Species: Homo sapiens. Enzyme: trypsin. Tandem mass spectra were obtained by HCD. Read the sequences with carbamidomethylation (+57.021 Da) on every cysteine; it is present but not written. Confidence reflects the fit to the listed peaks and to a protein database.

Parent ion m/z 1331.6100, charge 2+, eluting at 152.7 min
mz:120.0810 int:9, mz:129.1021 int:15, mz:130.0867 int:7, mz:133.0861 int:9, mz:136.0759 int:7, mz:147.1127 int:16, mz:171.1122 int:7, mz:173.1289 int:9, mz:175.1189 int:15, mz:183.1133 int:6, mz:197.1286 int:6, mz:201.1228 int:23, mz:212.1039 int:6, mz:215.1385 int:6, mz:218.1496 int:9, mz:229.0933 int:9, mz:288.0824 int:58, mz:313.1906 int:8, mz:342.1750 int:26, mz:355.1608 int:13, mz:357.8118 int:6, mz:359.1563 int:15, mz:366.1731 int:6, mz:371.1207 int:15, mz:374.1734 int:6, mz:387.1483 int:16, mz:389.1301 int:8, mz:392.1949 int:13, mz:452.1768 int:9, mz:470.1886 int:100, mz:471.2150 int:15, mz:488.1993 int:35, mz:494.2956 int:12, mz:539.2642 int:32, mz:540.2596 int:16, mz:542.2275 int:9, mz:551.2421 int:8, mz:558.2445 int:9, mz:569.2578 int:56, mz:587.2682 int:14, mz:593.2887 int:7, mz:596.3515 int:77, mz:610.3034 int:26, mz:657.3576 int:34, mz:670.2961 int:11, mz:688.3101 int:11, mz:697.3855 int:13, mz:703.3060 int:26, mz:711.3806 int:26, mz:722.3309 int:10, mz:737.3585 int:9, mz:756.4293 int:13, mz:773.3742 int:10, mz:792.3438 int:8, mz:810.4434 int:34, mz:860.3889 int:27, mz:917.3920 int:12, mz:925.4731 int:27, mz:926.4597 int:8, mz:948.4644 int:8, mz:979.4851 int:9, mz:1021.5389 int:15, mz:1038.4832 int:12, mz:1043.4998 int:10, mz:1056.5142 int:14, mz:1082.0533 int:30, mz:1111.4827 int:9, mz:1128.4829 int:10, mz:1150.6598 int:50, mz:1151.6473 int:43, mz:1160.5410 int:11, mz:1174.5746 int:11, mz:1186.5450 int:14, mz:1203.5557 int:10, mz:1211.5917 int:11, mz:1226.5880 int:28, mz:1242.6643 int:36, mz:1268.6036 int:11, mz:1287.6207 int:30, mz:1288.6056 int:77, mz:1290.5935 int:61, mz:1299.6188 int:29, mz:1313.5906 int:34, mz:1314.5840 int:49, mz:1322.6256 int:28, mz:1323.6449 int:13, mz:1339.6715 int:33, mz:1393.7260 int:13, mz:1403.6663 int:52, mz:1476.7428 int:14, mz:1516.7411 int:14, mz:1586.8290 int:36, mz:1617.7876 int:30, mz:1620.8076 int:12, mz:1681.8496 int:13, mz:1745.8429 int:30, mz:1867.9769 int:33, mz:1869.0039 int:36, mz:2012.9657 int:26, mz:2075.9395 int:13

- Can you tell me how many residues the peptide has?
  The peptide has 25 residues.

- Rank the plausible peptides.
  DGDVTVTNDGATILSM(ox)MDVDHQIAK
How sure: 95%
Competing matches: DGDVTVTNDGATILSMM(ox)DVDHQIAK 5%
The site of the modification is ambiguous.

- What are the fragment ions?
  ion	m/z
y1	147.1127
y2	218.1496
y5	596.3515
y6	711.3806
y7	810.4434
y8	925.4731
y9	1056.5142
y10	1203.5557
y11	1290.5935
y12	1403.6663
y13	1516.7411
y14	1617.7876
y16	1745.8429
y19	2075.9395
y19²⁺	1038.4832
b3	288.0824
b4	387.1483
b5	488.1993
b6	587.2682
b7	688.3101
b9	917.3920
y1-H2O	129.1021
y1-NH3	130.0867
y2-NH3	201.1228
y10-NH3	1186.5450
y11-CH4SO	1226.5880
y12-CH4SO	1339.6715
y16-CH4SO	1681.8496
b5-H2O	470.1886
b6-H2O	569.2578
b7-H2O	670.2961
b12-H2O	1128.4829
a4	359.1563
precursor-CH4SO²⁺	1299.6188
precursor-H2O²⁺	1322.6256

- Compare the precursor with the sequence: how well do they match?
  Calc. m/z 1331.6204, error -7.8 ppm.

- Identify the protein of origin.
  T-complex protein 1 subunit epsilon (CCT5, P48643), residues 65 to 89.

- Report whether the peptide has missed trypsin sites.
  The peptide contains none.

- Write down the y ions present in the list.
  y1, y2, y5, y6, y7, y8, y9, y10, y11, y12, y13, y14, y16 and y19.